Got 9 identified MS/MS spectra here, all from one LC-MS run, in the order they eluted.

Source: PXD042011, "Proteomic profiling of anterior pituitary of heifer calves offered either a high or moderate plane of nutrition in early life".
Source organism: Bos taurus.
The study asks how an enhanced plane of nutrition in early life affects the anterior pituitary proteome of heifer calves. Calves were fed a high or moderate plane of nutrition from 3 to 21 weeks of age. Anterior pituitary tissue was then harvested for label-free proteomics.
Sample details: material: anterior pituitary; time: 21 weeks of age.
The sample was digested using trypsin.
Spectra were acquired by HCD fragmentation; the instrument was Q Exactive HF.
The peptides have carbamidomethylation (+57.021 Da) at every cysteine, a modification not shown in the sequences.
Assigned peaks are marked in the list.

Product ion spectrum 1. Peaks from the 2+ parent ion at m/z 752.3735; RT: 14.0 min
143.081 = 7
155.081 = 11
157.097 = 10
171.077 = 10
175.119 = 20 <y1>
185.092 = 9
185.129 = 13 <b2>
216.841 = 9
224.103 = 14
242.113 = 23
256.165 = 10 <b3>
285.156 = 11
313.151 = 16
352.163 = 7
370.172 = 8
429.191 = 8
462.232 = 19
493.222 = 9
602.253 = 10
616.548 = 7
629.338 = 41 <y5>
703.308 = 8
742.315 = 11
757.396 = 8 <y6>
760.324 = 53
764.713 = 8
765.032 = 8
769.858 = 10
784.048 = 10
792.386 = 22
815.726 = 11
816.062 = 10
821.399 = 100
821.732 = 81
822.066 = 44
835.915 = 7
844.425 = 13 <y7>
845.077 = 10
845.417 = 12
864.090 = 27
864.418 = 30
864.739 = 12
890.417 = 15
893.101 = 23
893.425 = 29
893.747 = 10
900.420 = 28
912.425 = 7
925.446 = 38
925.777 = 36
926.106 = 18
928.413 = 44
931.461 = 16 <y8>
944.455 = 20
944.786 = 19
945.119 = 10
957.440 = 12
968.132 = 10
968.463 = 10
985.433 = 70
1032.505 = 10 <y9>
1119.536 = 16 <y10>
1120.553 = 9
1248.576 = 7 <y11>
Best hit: LAAESTSSQPTQQR, good
Calculated mass: 1502.7325 Da | Precursor error: -0.0 ppm | Bonds covered: 9 of 13 | Stretches of unproven order: L1-A2, P10-Q13

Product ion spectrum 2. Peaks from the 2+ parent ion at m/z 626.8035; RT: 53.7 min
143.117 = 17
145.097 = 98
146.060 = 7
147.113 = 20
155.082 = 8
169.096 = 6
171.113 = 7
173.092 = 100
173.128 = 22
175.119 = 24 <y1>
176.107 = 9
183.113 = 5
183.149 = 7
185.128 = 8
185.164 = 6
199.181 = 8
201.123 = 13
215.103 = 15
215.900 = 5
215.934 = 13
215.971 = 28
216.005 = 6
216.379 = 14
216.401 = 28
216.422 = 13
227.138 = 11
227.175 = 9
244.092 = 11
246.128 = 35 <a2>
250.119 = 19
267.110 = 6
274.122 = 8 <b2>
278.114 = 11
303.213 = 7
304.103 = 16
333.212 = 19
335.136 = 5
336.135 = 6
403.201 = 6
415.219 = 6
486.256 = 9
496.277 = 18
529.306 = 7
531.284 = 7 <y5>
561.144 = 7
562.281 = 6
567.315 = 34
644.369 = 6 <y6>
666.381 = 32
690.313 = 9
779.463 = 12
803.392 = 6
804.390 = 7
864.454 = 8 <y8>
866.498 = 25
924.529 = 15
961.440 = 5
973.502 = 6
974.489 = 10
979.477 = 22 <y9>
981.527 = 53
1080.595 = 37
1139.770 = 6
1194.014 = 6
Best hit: CLDGYIGDAIR, good
Calculated mass: 1251.5918 Da | Precursor error: +0.5 ppm | Bonds covered: 5 of 10 | Stretches of unproven order: C1-L2, G4-Y5, G7-I10
Likely co-fragmented peptide: TAVDSLVAYSVK [z=2] - y1 147.113, b2 173.092, y3 333.212, y4 496.277, y6 666.381, y7 779.463, y8 866.498, y10 1080.595

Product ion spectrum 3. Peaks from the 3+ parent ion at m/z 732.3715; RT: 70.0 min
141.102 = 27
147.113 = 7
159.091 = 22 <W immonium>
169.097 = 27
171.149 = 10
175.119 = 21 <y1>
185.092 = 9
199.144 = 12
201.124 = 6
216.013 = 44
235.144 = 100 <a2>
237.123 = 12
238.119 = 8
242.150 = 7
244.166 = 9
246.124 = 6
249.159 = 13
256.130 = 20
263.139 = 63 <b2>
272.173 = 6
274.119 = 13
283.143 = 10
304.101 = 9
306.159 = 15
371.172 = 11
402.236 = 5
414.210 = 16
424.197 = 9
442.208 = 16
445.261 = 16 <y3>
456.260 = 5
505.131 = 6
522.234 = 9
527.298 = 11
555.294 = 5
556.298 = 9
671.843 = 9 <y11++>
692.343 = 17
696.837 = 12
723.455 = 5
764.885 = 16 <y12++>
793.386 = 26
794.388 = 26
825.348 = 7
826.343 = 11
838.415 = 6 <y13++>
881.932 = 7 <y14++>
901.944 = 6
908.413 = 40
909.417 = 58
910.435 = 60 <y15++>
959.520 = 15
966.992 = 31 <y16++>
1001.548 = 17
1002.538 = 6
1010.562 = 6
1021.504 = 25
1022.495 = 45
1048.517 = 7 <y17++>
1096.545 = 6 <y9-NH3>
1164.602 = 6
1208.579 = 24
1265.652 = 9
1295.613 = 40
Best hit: VYIGSFWTQPLQNTDNRR, firm
Calculated mass: 2194.0919 Da | Precursor error: +0.3 ppm | Bonds covered: 9 of 17 | Stretches of unproven order: T8-D15, N16-R17
Likely co-fragmented peptide: APSWIDTGLSEMR [z=2] - b2 169.097, b3 256.130, y2 306.159, b4 442.208, y4 522.234, b5 555.294, y6 692.343, y7 793.386, y8 908.413

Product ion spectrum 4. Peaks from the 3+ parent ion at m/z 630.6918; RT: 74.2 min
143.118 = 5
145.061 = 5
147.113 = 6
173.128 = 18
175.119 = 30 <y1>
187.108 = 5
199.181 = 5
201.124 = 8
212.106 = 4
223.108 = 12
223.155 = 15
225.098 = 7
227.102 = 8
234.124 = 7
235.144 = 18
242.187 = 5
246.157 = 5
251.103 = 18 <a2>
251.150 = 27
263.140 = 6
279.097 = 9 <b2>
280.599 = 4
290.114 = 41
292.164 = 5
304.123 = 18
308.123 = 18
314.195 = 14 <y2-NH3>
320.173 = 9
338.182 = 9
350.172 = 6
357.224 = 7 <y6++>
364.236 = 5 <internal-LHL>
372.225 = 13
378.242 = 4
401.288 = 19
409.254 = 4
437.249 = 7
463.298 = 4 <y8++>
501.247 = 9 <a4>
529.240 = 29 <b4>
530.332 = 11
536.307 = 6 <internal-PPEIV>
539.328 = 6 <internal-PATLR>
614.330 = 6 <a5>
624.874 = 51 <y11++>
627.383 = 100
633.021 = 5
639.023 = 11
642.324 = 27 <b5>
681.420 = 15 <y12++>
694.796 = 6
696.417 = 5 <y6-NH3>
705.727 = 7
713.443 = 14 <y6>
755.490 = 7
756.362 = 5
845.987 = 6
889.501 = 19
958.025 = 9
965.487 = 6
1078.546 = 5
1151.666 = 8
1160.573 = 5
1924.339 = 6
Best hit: DYLHLPPEIVPATLRR, good
Calculated mass: 1889.0523 Da | Precursor error: +0.7 ppm | Bonds covered: 6 of 15 | Stretches of unproven order: D1-Y2, L3-H4, P6-E8, I9-V10, P11-R15
Likely co-fragmented peptide: GSYVSIHSSGFRDFLLKPELLR [z=4] - b2 145.061, b3 308.123, y3 401.288, y4 530.332, y5 627.383

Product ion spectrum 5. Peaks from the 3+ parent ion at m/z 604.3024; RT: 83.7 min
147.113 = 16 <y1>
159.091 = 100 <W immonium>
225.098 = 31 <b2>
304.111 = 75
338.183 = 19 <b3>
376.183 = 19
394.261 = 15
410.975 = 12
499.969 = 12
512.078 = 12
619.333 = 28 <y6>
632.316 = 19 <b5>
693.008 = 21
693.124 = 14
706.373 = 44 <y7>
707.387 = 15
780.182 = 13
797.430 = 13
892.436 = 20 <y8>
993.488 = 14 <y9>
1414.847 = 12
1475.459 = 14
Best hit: SHIFFWTWSGNSLTK, firm
Calculated mass: 1809.8839 Da | Precursor error: +0.8 ppm | Bonds covered: 8 of 14 | Stretches of unproven order: S1-H2, G10-T14

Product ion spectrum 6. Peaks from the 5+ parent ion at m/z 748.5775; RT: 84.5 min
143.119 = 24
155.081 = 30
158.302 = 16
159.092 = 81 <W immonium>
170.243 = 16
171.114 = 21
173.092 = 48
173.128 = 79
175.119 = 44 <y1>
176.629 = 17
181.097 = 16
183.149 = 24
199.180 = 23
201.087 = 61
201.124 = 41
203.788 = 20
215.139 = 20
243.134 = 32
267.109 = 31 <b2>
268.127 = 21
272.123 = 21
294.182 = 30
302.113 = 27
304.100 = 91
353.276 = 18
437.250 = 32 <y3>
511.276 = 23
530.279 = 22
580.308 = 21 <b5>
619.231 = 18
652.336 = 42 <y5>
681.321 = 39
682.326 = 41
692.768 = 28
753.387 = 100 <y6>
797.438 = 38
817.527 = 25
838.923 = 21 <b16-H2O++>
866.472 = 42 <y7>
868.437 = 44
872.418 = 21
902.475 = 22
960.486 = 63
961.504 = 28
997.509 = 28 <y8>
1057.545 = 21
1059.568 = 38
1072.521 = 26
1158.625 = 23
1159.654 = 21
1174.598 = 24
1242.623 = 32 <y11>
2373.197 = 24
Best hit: EHSLIKPYHGIGSSSTLLWDFQGSTMLTSQYVR, good
Calculated mass: 3737.8512 Da | Precursor error: -0.0 ppm | Bonds covered: 9 of 32 | Stretches of unproven order: E1-H2, S3-I5, K6-Q22, G23-T25, S29-Q30, Y31-V32

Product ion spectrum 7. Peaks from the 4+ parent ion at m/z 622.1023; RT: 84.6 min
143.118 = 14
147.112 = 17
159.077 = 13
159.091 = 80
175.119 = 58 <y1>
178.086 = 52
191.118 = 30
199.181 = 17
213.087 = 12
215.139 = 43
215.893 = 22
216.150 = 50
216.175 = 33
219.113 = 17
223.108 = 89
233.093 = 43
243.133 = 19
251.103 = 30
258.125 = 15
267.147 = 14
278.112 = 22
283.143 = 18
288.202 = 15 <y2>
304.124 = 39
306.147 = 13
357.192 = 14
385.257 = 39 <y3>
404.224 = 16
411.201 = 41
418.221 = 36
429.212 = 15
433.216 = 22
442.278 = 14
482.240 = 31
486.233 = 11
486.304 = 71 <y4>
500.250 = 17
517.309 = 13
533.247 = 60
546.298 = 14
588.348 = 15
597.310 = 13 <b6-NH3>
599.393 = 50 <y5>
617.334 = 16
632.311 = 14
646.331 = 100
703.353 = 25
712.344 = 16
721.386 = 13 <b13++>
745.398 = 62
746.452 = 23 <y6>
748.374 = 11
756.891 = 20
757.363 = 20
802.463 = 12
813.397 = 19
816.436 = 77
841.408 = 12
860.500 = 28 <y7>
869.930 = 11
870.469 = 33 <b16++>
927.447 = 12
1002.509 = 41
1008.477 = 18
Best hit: RIGTADRELIQTSALNFLTPLR, good
Calculated mass: 2484.3813 Da | Precursor error: -0.5 ppm | Bonds covered: 8 of 21 | Stretches of unproven order: R1-S13, A14-L15

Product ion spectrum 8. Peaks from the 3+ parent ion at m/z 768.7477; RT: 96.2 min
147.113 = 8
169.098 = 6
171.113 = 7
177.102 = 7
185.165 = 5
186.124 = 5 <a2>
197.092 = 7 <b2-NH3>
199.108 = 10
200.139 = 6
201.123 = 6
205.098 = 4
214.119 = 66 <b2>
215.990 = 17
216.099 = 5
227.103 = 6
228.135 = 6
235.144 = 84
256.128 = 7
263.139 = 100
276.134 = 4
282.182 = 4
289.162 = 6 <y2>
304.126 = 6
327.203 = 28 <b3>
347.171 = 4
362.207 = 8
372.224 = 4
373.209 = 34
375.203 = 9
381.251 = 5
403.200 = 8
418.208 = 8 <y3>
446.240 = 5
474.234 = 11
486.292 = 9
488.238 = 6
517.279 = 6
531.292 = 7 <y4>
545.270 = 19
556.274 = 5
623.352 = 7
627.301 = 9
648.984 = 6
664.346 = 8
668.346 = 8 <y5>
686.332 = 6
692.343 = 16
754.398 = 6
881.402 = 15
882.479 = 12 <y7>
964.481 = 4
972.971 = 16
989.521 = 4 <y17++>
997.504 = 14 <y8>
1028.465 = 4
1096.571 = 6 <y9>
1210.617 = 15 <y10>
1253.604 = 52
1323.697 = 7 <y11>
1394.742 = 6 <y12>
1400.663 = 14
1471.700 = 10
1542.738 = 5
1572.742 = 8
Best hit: VNIVDLQQAINVDLTHIENR, firm
Calculated mass: 2303.2234 Da | Precursor error: -0.9 ppm | Bonds covered: 12 of 19 | Stretches of unproven order: V1-N2, V4-Q8, L14-T15, N19-R20
Likely co-fragmented peptide: VYVPTGFAAFPCELMHLPEK [z=3] - y1 147.113, b2 263.139, b3 362.207, y3 373.209, y4 486.292, y5 623.352, y10 1253.604, y11 1400.663, y12 1471.700, y13 1542.738

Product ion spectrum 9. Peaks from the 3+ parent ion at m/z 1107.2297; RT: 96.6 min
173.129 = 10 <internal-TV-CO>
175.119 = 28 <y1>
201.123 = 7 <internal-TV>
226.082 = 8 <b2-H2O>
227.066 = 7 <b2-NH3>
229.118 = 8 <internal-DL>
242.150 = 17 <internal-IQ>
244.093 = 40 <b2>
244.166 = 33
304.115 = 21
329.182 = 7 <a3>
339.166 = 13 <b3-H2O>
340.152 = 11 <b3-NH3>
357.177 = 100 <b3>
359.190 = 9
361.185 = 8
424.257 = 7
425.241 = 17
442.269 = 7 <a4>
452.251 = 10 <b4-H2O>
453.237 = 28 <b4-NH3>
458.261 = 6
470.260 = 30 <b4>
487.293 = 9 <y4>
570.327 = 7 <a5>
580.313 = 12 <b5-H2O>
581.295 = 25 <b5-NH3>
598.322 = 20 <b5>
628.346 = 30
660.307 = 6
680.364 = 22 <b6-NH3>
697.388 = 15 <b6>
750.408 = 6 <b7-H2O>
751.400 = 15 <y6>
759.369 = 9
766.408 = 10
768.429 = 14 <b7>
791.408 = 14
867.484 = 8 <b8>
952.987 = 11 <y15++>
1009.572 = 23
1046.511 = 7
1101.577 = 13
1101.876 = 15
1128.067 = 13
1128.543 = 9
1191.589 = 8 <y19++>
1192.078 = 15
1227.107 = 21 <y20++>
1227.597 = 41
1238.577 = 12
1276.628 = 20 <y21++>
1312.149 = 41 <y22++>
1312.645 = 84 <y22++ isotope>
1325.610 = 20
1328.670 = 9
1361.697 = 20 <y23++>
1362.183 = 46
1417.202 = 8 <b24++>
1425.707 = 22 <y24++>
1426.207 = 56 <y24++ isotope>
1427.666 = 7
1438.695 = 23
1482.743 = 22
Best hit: QDLIQVAVAQYADTVRPEFYFNTYPSKR, good
Calculated mass: 3318.6673 Da | Precursor error: -0.0 ppm | Bonds covered: 12 of 27 | Stretches of unproven order: Q1-D2, Q10-D13, T14-N22, T23-Y24, P25-K27